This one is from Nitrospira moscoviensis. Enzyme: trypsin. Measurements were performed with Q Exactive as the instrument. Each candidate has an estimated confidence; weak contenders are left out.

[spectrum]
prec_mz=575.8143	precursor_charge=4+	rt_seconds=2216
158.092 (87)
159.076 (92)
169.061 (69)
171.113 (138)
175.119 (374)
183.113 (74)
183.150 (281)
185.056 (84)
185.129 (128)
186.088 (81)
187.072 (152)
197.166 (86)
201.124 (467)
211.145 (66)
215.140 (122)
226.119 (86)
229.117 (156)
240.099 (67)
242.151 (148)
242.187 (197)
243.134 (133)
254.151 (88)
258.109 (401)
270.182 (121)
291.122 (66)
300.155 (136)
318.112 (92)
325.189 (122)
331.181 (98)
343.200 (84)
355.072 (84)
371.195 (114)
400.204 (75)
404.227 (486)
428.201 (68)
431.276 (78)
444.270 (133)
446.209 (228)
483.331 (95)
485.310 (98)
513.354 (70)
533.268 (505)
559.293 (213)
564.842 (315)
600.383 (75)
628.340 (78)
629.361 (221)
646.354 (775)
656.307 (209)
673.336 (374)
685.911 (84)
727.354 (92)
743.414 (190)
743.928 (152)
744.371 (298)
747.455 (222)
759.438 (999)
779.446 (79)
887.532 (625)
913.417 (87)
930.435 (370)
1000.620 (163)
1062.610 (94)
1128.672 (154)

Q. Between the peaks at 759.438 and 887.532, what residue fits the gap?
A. The interval measures 128.094 and matches lysine (K), residue mass 128.095.

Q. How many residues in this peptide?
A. It contains 22 residues.

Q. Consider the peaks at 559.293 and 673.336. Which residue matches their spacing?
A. With a residue mass of 114.043, asparagine (N) matches the gap of 114.043.

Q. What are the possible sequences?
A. KMADLNAADLEGAIKIIEGTAR
Confidence: 0.99

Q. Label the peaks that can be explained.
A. 175.119 is y1+; 404.227 is y4+; 533.268 is y5+; 646.354 is y6+; 759.438 is y7+; 887.532 is y8+; 444.270 is y8++; 1000.620 is y9+; 1128.672 is y11+; 564.842 is y11++; 629.361 is y12++; 685.911 is y13++; 743.414 is y14++; 331.181 is b3+; 446.209 is b4+; 559.293 is b5+; 673.336 is b6+; 744.371 is b7+; 930.435 is b9+; 158.092 is y1-NH3+; 628.340 is y6-H2O+; 428.201 is b4-H2O+; 656.307 is b6-NH3+; 913.417 is b9-NH3+; 159.076 is int GT; 185.129 is int AI; 186.088 is int NA; 187.072 is int AD; 201.124 is int DL-CO; 215.140 is int LE-CO; 229.117 is int DL; 242.151 is int GAI; 242.187 is int IK; 243.134 is int LE; 258.109 is int AAD; 300.155 is int ADL; 318.112 is int MAD; 371.195 is int AADL

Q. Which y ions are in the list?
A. y1, y4, y5, y6, y7, y8, y9, y11, y12, y13 and y14.